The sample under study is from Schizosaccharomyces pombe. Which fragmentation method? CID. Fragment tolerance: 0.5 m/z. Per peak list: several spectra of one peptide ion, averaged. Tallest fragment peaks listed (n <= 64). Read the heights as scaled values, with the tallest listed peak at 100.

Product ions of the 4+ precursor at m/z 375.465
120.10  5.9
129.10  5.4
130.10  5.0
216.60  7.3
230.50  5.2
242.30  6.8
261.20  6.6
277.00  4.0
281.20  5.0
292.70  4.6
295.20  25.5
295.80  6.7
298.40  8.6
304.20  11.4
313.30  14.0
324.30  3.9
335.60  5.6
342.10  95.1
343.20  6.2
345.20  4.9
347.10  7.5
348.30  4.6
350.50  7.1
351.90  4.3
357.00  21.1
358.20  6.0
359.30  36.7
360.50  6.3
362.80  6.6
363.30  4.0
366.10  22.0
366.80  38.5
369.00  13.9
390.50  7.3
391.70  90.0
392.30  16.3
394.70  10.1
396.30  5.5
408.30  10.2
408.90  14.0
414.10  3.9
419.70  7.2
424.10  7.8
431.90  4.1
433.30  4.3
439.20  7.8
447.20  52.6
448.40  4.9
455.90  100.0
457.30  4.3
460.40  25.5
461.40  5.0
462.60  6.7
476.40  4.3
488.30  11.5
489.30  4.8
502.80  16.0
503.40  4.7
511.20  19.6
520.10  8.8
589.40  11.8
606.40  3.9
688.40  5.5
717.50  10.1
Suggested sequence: KLAFEQVVHASAAK
ID confidence: secure, 99%
Formula: C68H111N19O19
Monoisotopic mass: 1497.8304 Da
Share of listed intensity explained: 56%
Bond coverage: 7 of 13
Organism: Schizosaccharomyces pombe
Ions assigned:
| m/z | ion |
|---|---|
| 120.10 | imm(F) |
| 242.30 | b2 |
| 295.20 | b5^2 or b3-H2O |
| 304.20 | y9^3 |
| 313.30 | b3 |
| 342.10 | y7^2 |
| 359.30 | b6^2 or y4-NH3 |
| 391.70 | y8^2 |
| 408.90 | b7^2 |
| 447.20 | y5 |
| 448.40 | y5 isotope |
| 455.90 | y9^2 |
| 460.40 | b4 |
| 461.40 | b4 isotope |
| 589.40 | b5 |
| 717.50 | b6 |